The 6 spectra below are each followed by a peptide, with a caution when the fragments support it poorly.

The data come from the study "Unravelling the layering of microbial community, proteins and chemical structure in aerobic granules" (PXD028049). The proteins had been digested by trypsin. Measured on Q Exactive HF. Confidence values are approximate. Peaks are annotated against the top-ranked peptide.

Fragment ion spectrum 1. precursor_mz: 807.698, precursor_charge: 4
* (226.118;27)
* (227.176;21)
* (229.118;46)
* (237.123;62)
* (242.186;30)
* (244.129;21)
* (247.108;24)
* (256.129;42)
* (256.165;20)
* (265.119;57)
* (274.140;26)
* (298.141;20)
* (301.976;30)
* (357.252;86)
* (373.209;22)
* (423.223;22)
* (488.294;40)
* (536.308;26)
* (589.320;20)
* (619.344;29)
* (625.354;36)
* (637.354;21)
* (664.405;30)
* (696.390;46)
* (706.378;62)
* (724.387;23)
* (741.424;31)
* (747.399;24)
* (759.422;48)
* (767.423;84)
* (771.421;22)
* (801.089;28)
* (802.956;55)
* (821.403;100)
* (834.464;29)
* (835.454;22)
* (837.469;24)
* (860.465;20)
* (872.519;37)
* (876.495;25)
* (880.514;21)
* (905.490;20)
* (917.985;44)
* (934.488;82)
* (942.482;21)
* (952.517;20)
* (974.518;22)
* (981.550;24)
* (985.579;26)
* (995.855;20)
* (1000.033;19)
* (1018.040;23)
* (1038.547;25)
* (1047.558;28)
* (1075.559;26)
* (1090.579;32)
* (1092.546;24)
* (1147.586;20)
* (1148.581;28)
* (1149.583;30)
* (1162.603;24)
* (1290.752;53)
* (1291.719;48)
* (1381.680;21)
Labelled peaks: 357.25 y3, 488.29 y4, 625.35 y5, 696.39 y6, 767.42 y7, 880.51 y8, 981.55 y9, 802.96 y15++, 917.99 y17++, 974.52 y18++, 1018.04 y19++, 995.86 y28+++, 242.19 b2, 664.41 b6, 860.47 b16++, 256.17 internal IAA, 423.22 internal PPEV, 536.31 internal PPEVL, 637.35 internal PPEVLT
Peptide call: KIPPEVLTSLNSIDDPARLADTIAAHMPLK at M+1
Est. probability: 0.80
Lower-ranked matches: KIPPEVLTSLN[Deamidated]SIDDPARLADTIAAHMPLK, 0.10
The 1 Da shift has two readings: isotope or deamidation.
Neutral mass: 3226.763 Da (M+1 peak)

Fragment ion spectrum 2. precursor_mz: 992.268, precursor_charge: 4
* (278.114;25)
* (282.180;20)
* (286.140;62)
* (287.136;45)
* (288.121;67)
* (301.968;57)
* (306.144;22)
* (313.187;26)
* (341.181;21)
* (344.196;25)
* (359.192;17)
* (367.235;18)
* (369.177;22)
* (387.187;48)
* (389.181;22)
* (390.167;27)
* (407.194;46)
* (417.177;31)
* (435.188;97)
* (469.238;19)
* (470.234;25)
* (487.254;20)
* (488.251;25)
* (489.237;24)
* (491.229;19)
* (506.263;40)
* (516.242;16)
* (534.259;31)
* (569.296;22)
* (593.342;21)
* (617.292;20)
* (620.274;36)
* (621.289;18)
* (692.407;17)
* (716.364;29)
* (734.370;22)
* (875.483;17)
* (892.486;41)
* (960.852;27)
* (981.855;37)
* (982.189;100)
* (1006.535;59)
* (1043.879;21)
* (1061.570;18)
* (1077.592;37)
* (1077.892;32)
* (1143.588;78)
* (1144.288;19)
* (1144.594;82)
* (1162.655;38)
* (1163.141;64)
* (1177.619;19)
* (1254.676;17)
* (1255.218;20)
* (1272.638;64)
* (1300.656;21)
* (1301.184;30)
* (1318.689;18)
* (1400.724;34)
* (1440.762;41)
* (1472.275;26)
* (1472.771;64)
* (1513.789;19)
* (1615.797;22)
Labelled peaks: 593.34 y5, 692.41 y6, 892.49 y8, 1006.54 y9, 1143.59 y10, 1272.64 y11, 1400.72 y12, 1513.79 y13, 1162.66 y21++, 1300.66 y23++, 1472.28 y26++, 981.86 y26+++, 306.14 b3, 435.19 b4, 534.26 b5, 621.29 b6, 734.37 b7, 417.18 b4-H2O, 516.24 b5-H2O, 716.36 b7-H2O, 407.19 a4, 506.26 a5, 286.14 internal GEV, 287.14 internal TGQ, 288.12 internal TGE, 313.19 internal PSK, 344.20 internal PFV, 359.19 internal SLTG, 387.19 internal TGEV, 620.27 internal PFVM[Oxidation]E, 982.19 y26+++ M+1, 1144.59 y10 M+1, 1472.77 y26++ M+1
Peptide call: FTGEVSLTGQPFVM[Oxidation]EPSKTVGQLLKEHNAEVTGFIR at M+3
Est. probability: 0.85
Elemental formula: C177H280N46O55S | Matched intensity: 64% | Neutral mass: 3965.043 Da (M+3 peak) | Stretches of unproven order: F1-G3, T8-Q10, P11-V13, M14-E15, P16-L23, A29-E30, T32-R36

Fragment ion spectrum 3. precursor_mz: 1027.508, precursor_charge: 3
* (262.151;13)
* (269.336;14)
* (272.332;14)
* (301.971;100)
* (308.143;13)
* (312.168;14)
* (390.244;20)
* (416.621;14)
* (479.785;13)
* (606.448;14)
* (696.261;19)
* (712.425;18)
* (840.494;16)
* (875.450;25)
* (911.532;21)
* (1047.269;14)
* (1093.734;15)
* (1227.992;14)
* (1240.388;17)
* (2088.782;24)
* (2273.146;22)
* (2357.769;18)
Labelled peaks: 262.15 y2, 390.24 y3, 875.45 y7, 712.43 b6, 840.49 b7, 911.53 b8
Peptide call: IRELTVQASTGTN[Deamidated]SDSDLDSIQDEIKSR at M+1
Est. probability: 0.45
Lower-ranked matches: IRELTVQASTGTNSDSDLDSIQDEIKSR at M+2, 0.10
The 1 Da shift has two readings: isotope or deamidation.
Neutral mass: 3079.502 Da (M+1 peak)

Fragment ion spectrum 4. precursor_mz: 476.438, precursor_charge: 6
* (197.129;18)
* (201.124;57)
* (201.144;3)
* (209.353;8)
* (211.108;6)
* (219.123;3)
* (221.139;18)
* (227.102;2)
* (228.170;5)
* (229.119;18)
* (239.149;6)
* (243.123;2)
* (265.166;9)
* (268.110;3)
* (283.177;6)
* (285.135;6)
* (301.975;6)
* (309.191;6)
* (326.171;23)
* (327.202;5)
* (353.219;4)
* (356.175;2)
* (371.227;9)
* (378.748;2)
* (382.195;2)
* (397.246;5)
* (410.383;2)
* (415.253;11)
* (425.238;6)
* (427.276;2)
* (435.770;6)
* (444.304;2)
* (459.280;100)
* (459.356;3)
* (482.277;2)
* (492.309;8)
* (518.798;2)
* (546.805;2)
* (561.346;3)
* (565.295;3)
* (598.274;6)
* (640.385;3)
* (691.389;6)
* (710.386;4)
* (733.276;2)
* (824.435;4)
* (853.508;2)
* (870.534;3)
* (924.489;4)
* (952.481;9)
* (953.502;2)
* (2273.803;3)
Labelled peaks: 444.30 y3, 378.75 y6++, 870.53 y7, 435.77 y7++, 492.31 y8++, 691.39 y18+++, 229.12 b2, 326.17 b3, 425.24 b4, 427.28 y3-NH3, 640.39 y5-NH3, 853.51 y7-NH3, 211.11 b2-H2O, 201.12 a2, 397.25 a4, 327.20 internal LNV, 482.28 internal PEVR, 710.39 internal PEVRVE
Peptide call: EVPVEVKPEVRVEGGQHLNVNVLRR at M+1
Est. probability: 0.90
Elemental formula: C124H210N40O37 | Matched intensity: 37% | Neutral mass: 2852.584 Da (M+1 peak) | Stretches of unproven order: E1-V2, E5-K7, P8-H17, V20-V22, L23-R25

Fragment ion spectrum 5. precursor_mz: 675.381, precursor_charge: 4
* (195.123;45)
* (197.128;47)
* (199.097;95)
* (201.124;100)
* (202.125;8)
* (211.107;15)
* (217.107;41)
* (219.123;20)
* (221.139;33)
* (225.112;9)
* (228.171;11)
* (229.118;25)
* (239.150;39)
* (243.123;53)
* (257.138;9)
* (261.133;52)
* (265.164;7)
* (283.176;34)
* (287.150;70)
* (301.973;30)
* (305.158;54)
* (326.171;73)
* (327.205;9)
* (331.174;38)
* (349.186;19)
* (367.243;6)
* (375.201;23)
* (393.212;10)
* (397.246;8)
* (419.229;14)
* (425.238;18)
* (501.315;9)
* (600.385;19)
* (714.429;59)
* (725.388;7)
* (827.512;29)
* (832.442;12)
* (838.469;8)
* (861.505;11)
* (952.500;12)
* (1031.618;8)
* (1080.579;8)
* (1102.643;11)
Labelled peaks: 501.32 y4, 600.39 y5, 714.43 y6, 827.51 y7, 229.12 b2, 326.17 b3, 425.24 b4, 211.11 b2-H2O, 201.12 a2, 397.25 a4, 327.21 internal LNV
Peptide call: EVPVEVKPEVRVEGGQHLNVNVLR at M+2
Est. probability: 0.90
Elemental formula: C118H198N36O36 | Matched intensity: 30% | Neutral mass: 2697.495 Da (M+2 peak) | Stretches of unproven order: E1-V2, E5-H17, N21-R24

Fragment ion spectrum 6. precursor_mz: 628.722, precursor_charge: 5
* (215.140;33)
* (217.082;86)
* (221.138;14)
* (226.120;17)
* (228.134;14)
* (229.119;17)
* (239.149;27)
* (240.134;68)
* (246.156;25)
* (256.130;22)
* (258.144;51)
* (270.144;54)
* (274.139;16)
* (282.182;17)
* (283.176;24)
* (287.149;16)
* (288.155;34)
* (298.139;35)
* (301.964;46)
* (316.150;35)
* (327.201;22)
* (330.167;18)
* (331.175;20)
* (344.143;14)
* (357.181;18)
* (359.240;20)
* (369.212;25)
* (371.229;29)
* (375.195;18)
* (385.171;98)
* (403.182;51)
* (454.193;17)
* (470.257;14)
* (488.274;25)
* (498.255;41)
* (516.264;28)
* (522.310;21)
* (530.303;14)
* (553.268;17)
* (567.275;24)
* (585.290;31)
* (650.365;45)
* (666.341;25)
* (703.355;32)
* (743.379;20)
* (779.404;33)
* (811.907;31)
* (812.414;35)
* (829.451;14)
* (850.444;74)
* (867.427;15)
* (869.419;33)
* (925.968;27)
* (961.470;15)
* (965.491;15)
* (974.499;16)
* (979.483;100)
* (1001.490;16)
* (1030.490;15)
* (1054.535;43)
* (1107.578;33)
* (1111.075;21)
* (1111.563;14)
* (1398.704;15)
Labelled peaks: 246.16 y2, 359.24 y3, 522.31 y4, 650.37 y5, 779.40 y6, 850.44 y7, 979.48 y8, 1107.58 y9, 1398.70 y12, 743.38 y13++, 811.91 y14++, 869.42 y15++, 925.97 y16++, 1054.54 y19++, 703.36 y19+++, 1111.08 y20++, 316.15 b3, 403.18 b4, 516.26 b5, 961.47 y8-H2O, 298.14 b3-H2O, 385.17 b4-H2O, 498.26 b5-H2O, 585.29 b6-H2O, 288.16 a3, 488.27 a5, 217.08 internal SE, 229.12 internal DI, 240.13 internal KE-H2O, 256.13 internal SVS-H2O, 258.14 internal KE, 274.14 internal SVS, 330.17 internal SEL, 371.23 internal LGSL, 812.41 y14++ M+1
Peptide call: SDISISVSELGSLLDHSGPHKEAEQYIAR at M+1
Est. probability: 0.99
Elemental formula: C135H216N38O48 | Matched intensity: 69% | Neutral mass: 3138.574 Da (M+1 peak) | Stretches of unproven order: S1-I3, S6-E9, G11-L13, G18-H20, A28-R29